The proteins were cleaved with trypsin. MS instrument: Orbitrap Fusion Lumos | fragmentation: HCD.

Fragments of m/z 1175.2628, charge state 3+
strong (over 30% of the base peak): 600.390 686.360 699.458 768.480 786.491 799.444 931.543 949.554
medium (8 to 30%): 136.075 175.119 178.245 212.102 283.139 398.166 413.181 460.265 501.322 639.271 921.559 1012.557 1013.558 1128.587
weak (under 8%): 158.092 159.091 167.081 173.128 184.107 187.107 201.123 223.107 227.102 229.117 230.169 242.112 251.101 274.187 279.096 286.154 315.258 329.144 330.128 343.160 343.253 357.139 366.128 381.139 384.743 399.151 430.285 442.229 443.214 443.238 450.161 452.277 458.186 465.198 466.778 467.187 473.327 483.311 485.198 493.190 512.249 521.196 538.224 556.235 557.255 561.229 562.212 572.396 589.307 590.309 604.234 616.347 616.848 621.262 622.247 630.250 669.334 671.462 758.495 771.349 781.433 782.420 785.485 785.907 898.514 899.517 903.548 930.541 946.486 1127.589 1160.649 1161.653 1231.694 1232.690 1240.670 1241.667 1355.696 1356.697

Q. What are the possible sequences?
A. [+229.1629]-LSAVVSYPNADSATVSYDVDLDNVLPEWVR
Match probability: 99%

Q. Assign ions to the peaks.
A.
y_5	686.360
b_6	786.491
b_4	600.390
b_5	699.458
b_7-H2O	931.543
b_7	949.554
b_6-H2O	768.480
y_6	799.444
b_3	501.322
internal PNAD	398.166
y_8 isotope	1013.558
internal PN	212.102
y_3	460.265
y_8	1012.557
a_7	921.559
y_1	175.119
Imm-Y	136.075
internal PNA	283.139
internal PEW	413.181
y_5-NH3	669.334
internal PE	227.102
a_4	572.396
internal PNADS	485.198
internal SYD	366.128
b_2	430.285
b_1	343.253
y_9	1127.589
y_2	274.187
internal SY-CO	223.107
y_10	1240.670
a_5	671.462
y_3-NH3	443.238
y_7 isotope	899.517
y_7	898.514
b_9 isotope	1161.653
cleaved tag	230.169
internal SY	251.101
y_11 isotope	1356.697
a_3	473.327
a_6	758.495
a_1	315.258
b_9	1160.649
internal VSYD	465.198
internal VS	187.107
y_11	1355.696
internal DNV	329.144
internal LDNV	442.229
y_4-H2O++	286.154
internal PNADSA	556.235
internal TV-CO	173.128
internal PEWV	512.249
internal TV	201.123
b_3-H2O	483.311
internal DL	229.117
b_10	1231.694
internal PN-CO	184.107
y_6-NH3	782.420
internal DLDN	458.186
internal DVD	330.128
Imm-W	159.091
y_6-H2O	781.433
internal YD	279.096
internal YDVD	493.190
y_4	589.307
y_1-NH3	158.092
internal DVDL	443.214
internal LDN	343.160